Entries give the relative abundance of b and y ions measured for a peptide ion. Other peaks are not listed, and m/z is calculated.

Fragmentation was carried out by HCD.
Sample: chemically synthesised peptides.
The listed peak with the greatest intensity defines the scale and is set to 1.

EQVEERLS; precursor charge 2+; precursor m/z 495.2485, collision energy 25
633.320 1.000 = y5+
732.389 0.940 = y6+
504.278 0.440 = y4+
258.108 0.280 = b2+
375.235 0.190 = y3+
366.698 0.180 = y6++
106.050 0.090 = y1+
219.134 0.050 = y2+
357.177 0.040 = b3+
771.363 0.040 = b6+
430.727 0.020 = y7++

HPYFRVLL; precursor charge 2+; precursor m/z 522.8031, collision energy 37
907.540 1.000 = y7+
810.487 0.460 = y6+
235.119 0.300 = b2+
647.424 0.290 = y5+
457.256 0.270 = b7++
400.714 0.060 = b6++
454.274 0.050 = y7++
132.102 0.040 = y1+
500.355 0.040 = y4+
351.180 0.030 = b5++
245.186 0.020 = y2+

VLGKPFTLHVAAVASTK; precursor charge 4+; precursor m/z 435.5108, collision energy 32
671.380 1.000 = y13++
647.372 0.840 = y7+
746.441 0.520 = y8+
406.230 0.430 = y4+
883.500 0.430 = y9+
335.193 0.370 = y3+
576.335 0.330 = y6+
147.113 0.320 = y1+
248.160 0.300 = y2+
442.253 0.280 = y9++
549.319 0.220 = y11++
505.298 0.200 = y5+
622.854 0.190 = y12++
447.922 0.170 = y13+++
497.298 0.170 = b9++
1097.631 0.160 = y11+
213.160 0.140 = b2+
996.584 0.120 = y10+
856.529 0.110 = b8+
547.323 0.100 = y16+++
617.869 0.080 = b12++
498.795 0.070 = y10++
582.350 0.060 = b11++
763.938 0.060 = y15++
331.868 0.030 = b9+++
546.832 0.030 = b10++

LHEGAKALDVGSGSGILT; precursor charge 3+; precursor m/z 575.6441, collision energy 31
690.349 1.000 = b15++
120.066 0.560 = y1+
233.150 0.520 = y2+
251.150 0.360 = b2+
746.891 0.300 = b16++
691.362 0.170 = y8+
380.193 0.130 = b3+
661.839 0.130 = b14++
618.323 0.120 = b13++
737.891 0.090 = y16++
1379.691 0.080 = b15+
589.812 0.070 = b12++
468.251 0.060 = b9++
508.251 0.060 = b5+
517.785 0.060 = b10++
1034.563 0.060 = b10+
546.296 0.050 = b11++
707.383 0.050 = b7+
820.468 0.050 = b8+
935.495 0.050 = b9+
803.433 0.040 = b17++
410.737 0.030 = b8++
636.346 0.030 = b6+
1091.584 0.030 = b11+
437.214 0.020 = b4+
354.195 0.010 = b7++
790.430 0.010 = y9+
1178.616 0.010 = b12+

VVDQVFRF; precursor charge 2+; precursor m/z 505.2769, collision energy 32
811.410 1.000 = y6+
696.383 0.290 = y5+
910.478 0.190 = y7+
199.144 0.140 = b2+
568.324 0.140 = y4+
469.256 0.130 = y3+
166.086 0.110 = y1+
322.187 0.050 = y2+
314.171 0.020 = b3+
442.230 0.020 = b4+

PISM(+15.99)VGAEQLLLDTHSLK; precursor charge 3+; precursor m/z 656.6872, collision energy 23
879.459 1.000 = y16++
813.446 0.540 = y7+
926.531 0.370 = y8+
700.362 0.290 = y6+
929.440 0.270 = b9+
211.144 0.190 = b2+
1042.524 0.190 = b10+
712.891 0.170 = y13++
463.769 0.130 = y8++
544.280 0.120 = b5+
936.001 0.120 = y17++
1039.615 0.110 = y9+
407.227 0.100 = y7++
762.425 0.090 = y14++
585.336 0.080 = y5+
672.339 0.080 = b7+
801.381 0.080 = b8+
520.311 0.070 = y9++
347.229 0.060 = y3+
484.288 0.060 = y4+
147.113 0.050 = y1+
835.943 0.050 = y15++
298.176 0.040 = b3+
445.212 0.040 = b4+
1155.608 0.040 = b11+
601.301 0.030 = b6+
911.474 0.030 = b17++
811.416 0.020 = b15++
648.862 0.010 = y11++
684.380 0.010 = y12++
854.932 0.010 = b16++

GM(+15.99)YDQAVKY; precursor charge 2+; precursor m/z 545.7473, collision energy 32
310.176 1.000 = y2+
886.430 0.740 = y7+
205.064 0.550 = b2+
182.081 0.320 = y1+
723.367 0.280 = y6+
409.245 0.140 = y3+
608.340 0.140 = y5+
480.282 0.120 = y4+
682.250 0.090 = b6+
483.154 0.070 = b4+
368.127 0.060 = b3+
781.319 0.060 = b7+

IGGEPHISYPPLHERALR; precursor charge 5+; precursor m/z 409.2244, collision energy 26
496.293 1.000 = y8++
544.820 0.630 = y9++
363.549 0.320 = y9+++
562.646 0.320 = y14+++
669.867 0.230 = y11++
726.410 0.180 = y12++
530.295 0.130 = y13+++
391.225 0.110 = y6++
447.767 0.100 = y7++
626.352 0.070 = y10++
624.667 0.060 = y16+++
171.113 0.030 = b2+
175.119 0.030 = y1+
331.198 0.030 = y8+++
591.289 0.030 = b6+
477.738 0.020 = b9++
228.134 0.010 = b3+
605.660 0.010 = y15+++
794.939 0.010 = y13++

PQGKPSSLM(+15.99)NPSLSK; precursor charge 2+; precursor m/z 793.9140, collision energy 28
1176.593 1.000 = y11+
226.119 0.590 = b2+
411.235 0.530 = b4+
283.140 0.170 = b3+
531.314 0.160 = y5+
681.358 0.140 = y13++
234.145 0.120 = y2+
1361.709 0.110 = y13+
645.357 0.080 = y6+
1056.514 0.080 = b10+
588.800 0.070 = y11++
992.508 0.070 = y9+
745.388 0.060 = y14++
677.345 0.050 = b13++
720.861 0.050 = b14++
792.392 0.050 = y7+
347.229 0.040 = y3+
905.476 0.040 = y8+
1304.688 0.040 = y12+
508.288 0.030 = b5+
434.261 0.020 = y4+
595.320 0.020 = b6+
620.803 0.020 = b12++
652.848 0.020 = y12++
682.352 0.020 = b7+
795.436 0.020 = b8+
942.471 0.020 = b9+
1079.540 0.020 = y10+
1353.683 0.020 = b13+
147.113 0.010 = y1+